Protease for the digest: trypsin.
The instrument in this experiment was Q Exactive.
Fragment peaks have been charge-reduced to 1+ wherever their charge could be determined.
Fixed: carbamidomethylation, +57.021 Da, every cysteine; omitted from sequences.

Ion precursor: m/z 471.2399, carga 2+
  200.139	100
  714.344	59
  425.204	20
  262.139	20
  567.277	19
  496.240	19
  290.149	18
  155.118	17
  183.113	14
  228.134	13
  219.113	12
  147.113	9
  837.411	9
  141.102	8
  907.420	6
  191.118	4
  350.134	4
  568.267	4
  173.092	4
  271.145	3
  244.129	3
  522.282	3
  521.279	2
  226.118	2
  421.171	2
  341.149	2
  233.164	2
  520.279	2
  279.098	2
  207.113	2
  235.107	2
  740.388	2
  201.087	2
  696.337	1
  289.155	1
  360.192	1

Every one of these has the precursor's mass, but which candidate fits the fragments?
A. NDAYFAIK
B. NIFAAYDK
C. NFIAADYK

Candidate B.

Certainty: high, 99%
Interpreted peaks:
y(1): 147.113
y(2): 262.139
y(3): 425.204
y(4): 496.240
y(5): 567.277
y(6): 714.344
b(2): 228.134
y(2)-H2O: 244.129
y(6)-H2O: 696.337
a(2): 200.139
int(FA-CO): 191.118
int(AY-CO): 207.113
int(FA): 219.113
int(AY): 235.107
int(YD): 279.098
int(FAA): 290.149
int(AYD): 350.134
int(AAYD): 421.171